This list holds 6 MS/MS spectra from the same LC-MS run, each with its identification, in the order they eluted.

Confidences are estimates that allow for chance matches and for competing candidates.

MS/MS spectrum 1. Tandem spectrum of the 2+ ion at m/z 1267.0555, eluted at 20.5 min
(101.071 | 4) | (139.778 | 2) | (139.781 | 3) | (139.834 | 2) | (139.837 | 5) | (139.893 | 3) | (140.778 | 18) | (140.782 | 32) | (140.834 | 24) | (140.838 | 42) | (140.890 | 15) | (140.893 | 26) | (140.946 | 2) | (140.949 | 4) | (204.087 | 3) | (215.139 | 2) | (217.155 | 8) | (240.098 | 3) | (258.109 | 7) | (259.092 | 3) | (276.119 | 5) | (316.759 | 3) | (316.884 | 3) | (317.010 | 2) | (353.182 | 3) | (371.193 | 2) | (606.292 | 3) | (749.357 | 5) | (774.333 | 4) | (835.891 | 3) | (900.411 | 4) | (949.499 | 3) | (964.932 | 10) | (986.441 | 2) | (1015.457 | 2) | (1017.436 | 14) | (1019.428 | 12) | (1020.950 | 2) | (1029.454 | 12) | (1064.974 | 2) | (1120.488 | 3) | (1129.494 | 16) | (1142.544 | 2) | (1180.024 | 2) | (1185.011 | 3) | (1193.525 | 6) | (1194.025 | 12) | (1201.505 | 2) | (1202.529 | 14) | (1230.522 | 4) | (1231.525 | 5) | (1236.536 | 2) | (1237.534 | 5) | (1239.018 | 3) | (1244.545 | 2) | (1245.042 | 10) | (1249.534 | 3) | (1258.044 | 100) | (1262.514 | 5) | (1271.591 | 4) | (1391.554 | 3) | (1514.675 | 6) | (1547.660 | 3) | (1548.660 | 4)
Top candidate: ELQETQQERENEREEEAEQE (confidence 99%)
Formula: C99H157N31O47
Error: +4.6 ppm
Assigned peaks:
101.071 → imm. Q
215.139 → a2
258.109 → y2-H2O
259.092 → y2-NH3
276.119 → y2
353.182 → b3-H2O
371.193 → b3
774.333 → y12^2+
835.891 → b13^2+
900.411 → b14^2+
964.932 → b15^2+
986.441 → b8
1017.436 → y16^2+
1019.428 → y8
1020.950 → b16-NH3^2+
1029.454 → b16^2+
1064.974 → b17^2+
1120.488 → b18-H2O^2+
1129.494 → b18^2+
1142.544 → b9
1185.011 → b19-NH3^2+
1193.525 → b19^2+
1194.025 → y19-NH3^2+
1202.529 → y19^2+
1258.044 → parent-H2O^2+
1262.514 → y10
1271.591 → b10
1391.554 → y11
1514.675 → b12
1547.660 → y12
1548.660 → y12 13C

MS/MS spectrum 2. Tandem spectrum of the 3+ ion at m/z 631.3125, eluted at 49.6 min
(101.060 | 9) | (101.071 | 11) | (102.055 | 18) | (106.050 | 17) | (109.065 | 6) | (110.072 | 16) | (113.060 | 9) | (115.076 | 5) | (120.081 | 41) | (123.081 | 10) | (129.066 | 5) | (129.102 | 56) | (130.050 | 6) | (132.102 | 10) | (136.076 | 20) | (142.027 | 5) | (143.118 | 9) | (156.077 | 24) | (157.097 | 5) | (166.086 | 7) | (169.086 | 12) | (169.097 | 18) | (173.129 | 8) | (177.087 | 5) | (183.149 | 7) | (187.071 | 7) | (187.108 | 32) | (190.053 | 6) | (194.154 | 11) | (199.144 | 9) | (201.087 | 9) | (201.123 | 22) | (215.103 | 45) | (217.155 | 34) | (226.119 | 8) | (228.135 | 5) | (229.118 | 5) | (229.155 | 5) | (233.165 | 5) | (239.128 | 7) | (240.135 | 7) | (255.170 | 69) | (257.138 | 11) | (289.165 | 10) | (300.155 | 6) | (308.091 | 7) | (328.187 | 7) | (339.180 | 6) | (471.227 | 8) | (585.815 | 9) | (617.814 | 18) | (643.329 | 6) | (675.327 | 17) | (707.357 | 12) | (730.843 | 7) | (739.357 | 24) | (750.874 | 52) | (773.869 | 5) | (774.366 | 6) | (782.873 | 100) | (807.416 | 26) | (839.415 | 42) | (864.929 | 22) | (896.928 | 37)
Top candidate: VDISQDNALRDEM(+15.99)RTL (confidence 90%)
Formula: C76H130N24O30S
Error: +2.7 ppm
Assigned peaks:
101.071 → imm. Q
102.055 → imm. E
132.102 → y1
187.108 → a2
215.103 → b2
328.187 → b3
585.815 → y10-CH4SO^2+
617.814 → y10^2+
643.329 → y11-CH4SO^2+
675.327 → y11^2+
707.357 → y12-CH4SO^2+
730.843 → y12-NH3^2+
739.357 → y12^2+
750.874 → y13-CH4SO^2+
773.869 → y13-H2O^2+
774.366 → y13-NH3^2+
782.873 → y13^2+
807.416 → y14-CH4SO^2+
839.415 → y14^2+
864.929 → y15-CH4SO^2+
896.928 → y15^2+

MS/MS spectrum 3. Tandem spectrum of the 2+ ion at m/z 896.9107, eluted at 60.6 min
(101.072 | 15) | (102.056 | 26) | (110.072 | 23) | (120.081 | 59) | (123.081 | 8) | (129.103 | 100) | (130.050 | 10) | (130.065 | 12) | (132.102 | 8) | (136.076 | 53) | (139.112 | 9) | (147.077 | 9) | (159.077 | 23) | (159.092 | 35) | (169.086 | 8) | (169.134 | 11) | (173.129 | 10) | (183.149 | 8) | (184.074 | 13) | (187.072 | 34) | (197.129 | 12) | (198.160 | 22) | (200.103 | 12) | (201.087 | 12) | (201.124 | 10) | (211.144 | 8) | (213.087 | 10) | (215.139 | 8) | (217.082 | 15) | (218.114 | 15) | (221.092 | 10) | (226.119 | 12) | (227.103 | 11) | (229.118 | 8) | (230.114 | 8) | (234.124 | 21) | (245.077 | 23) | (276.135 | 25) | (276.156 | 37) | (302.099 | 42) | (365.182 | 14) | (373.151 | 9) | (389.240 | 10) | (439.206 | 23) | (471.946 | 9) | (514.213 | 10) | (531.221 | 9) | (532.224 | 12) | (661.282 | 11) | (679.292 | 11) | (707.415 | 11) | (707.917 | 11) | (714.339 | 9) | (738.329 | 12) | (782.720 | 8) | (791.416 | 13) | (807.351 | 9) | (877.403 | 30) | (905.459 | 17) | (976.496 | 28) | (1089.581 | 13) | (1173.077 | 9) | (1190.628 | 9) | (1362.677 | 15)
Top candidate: DADEGDTLANSSDLLKE (confidence 99%)
Formula: C72H117N19O34
Error: +3.2 ppm
Assigned peaks:
102.056 → imm. E
130.050 → y1-H2O
159.077 → a2
187.072 → b2
276.156 → y2
302.099 → b3
389.240 → y3
791.416 → y7
905.459 → y8
976.496 → y9
1089.581 → y10
1190.628 → y11
1362.677 → y13

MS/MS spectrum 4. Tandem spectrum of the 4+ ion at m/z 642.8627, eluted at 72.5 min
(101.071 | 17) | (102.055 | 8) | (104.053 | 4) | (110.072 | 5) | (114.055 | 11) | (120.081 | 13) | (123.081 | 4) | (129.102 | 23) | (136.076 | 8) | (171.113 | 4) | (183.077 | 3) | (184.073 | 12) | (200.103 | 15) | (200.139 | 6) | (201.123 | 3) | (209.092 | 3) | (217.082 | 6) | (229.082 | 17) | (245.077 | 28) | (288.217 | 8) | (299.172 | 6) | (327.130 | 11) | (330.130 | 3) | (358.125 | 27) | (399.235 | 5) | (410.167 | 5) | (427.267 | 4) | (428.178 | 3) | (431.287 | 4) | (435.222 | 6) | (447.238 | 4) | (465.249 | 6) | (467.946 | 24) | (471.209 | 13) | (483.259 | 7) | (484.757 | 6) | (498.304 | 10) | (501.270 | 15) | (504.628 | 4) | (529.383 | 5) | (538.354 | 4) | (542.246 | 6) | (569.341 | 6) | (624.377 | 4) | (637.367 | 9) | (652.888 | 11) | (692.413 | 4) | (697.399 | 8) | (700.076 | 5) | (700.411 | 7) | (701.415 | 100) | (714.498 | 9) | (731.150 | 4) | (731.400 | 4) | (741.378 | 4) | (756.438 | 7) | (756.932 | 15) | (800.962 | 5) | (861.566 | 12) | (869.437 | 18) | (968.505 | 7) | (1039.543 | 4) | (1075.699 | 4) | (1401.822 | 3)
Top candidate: (+42.01)-ADEIAKAQVAQPGGDTIFGKIIRK (confidence 99%)
Formula: C114H190N32O35
Error: +5.7 ppm
Assigned peaks:
101.071 → imm. Q
102.055 → imm. E
114.055 → b1
120.081 → imm. F
129.102 → y1-H2O
171.113 → VA internal
200.103 → AQ internal
200.139 → y3-NH3^2+
217.082 → DT internal
229.082 → b2
245.077 → DE internal
299.172 → AQV internal
327.130 → PGGD internal
330.130 → a3
358.125 → b3
399.235 → AKAQ internal
427.267 → KAQV internal
428.178 → PGGDT internal
431.287 → y7^2+
435.222 → b8^2+
467.946 → y13^3+
471.209 → b4
484.757 → b9^2+
529.383 → y4
538.354 → y9^2+
542.246 → b5
624.377 → y11^2+
652.888 → y12^2+
692.413 → y13-H2O^2+
700.076 → y20^3+
700.411 → y20^3+ 13C
701.415 → y13^2+
714.498 → y6
741.378 → b7
756.438 → y14-H2O^2+
756.932 → y14-NH3^2+
800.962 → y15^2+
861.566 → y7
869.437 → b8
968.505 → b9
1039.543 → b10
1075.699 → y9
1401.822 → y13

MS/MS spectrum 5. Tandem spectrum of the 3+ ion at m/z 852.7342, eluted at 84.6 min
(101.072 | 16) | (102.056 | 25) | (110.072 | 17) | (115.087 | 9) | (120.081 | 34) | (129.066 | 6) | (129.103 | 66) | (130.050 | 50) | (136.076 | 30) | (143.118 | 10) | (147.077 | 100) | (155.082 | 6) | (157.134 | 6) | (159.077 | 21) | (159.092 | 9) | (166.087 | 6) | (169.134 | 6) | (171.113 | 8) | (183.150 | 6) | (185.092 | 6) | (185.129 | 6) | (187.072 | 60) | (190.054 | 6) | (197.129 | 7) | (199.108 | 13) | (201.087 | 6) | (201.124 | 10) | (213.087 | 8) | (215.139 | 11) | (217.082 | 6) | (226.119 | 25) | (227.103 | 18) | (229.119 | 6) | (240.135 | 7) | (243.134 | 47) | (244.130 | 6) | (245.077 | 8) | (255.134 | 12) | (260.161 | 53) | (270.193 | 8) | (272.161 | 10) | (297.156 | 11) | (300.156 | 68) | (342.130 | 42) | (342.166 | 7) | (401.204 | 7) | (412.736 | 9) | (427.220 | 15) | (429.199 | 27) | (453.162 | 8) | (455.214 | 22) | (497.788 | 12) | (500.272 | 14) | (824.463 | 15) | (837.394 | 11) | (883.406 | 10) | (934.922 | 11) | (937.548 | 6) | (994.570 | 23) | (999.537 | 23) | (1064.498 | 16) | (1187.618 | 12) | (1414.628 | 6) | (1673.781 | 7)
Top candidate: DALEPEDLPQAAEQDEM(+15.99)RLELQ (confidence 90%)
Formula: C106H170N28O43S
Error: +4.3 ppm
Assigned peaks:
101.072 → imm. Q
102.056 → imm. E
129.066 → y1-H2O
130.050 → y1-NH3
147.077 → y1
157.134 → AL-CO internal
159.077 → a2
185.129 → AL internal
187.072 → b2
199.108 → EP-CO internal
201.087 → AE internal
201.124 → DL-CO internal
217.082 → ED-CO internal
226.119 → PQ internal
227.103 → EP internal
229.119 → DL internal
243.134 → y2-NH3
245.077 → ED internal
260.161 → y2
270.193 → RL internal
272.161 → a3
297.156 → PQA internal
300.156 → b3
342.130 → PED internal
401.204 → a4
429.199 → b4
455.214 → PEDL internal
837.394 → y14^2+
883.406 → b8
1064.498 → y18^2+
1673.781 → y14

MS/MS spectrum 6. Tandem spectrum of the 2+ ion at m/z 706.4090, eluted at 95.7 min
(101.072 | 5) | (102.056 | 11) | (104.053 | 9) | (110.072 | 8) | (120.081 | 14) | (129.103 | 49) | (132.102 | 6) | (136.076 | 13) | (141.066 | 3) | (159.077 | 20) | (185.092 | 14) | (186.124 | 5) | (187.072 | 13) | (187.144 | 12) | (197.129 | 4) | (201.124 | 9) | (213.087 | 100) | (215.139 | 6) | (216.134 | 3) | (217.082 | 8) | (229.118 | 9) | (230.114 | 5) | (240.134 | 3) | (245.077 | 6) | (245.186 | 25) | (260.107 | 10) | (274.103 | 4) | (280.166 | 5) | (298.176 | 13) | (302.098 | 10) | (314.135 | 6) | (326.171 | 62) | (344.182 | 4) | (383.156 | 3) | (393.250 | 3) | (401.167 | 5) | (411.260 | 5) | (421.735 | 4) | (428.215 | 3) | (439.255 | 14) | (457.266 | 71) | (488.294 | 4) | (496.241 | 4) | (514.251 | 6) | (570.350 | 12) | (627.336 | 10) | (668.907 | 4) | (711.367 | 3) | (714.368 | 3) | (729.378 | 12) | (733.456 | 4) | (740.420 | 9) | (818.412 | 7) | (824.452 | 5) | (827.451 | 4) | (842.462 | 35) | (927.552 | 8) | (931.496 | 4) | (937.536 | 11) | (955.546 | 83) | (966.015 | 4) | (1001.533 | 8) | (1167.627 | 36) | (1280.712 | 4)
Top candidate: KSPDTSLLLPDLL (confidence 99%)
Formula: C64H110N14O21
Error: +4.6 ppm
Assigned peaks:
132.102 → y1
216.134 → b2
245.186 → y2
314.135 → PDT internal
326.171 → LPD internal
401.167 → SPDT internal
421.735 → b8^2+
428.215 → b4
439.255 → y4-H2O
457.266 → y4
514.251 → PDTSL internal
570.350 → y5
627.336 → PDTSLL internal
711.367 → b7-H2O
729.378 → b7
824.452 → b8-H2O
842.462 → b8
927.552 → a9
937.536 → b9-H2O
955.546 → b9
1167.627 → b11
1280.712 → b12

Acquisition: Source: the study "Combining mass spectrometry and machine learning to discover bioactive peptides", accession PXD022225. Organism(s): Mus musculus. Enzyme: none (no digestion step). Fragmentation = HCD.